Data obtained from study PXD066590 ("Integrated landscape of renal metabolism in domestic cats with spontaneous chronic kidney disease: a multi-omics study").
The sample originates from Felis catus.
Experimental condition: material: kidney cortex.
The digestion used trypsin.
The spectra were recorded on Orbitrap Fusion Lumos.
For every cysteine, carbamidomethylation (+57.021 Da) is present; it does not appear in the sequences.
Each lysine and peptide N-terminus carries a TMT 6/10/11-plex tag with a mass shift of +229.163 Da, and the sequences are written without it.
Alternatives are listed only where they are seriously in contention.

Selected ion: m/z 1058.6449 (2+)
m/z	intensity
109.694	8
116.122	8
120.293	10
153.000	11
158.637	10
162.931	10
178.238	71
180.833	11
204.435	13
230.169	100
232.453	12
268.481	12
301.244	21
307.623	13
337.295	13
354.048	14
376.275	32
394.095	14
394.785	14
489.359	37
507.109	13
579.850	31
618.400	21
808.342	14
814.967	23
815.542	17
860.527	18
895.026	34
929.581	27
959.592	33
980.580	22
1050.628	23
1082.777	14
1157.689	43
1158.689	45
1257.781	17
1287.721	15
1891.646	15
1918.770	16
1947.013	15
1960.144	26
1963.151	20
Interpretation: VKENIDVLEELK
Posterior probability: 99%
Monoisotopic mass: 2115.2760 Da | Precursor mass error: -0.3 ppm | Share of listed intensity explained: 42% | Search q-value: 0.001 | Source protein: 4-hydroxyphenylpyruvate dioxygenase (HPD, A0ABI7Z1G3) | Order not shown by the fragments: V1-E3, I5-D6, L8-E9
Labelled peaks: 230.17 [tag ion], 301.24 [a1], 376.28 [y1], 489.36 [y2], 618.40 [y3], 815.54 [b3], 860.53 [y5], 929.58 [b4], 959.59 [y6], 1157.69 [b6], 1158.69 [b6 isotope]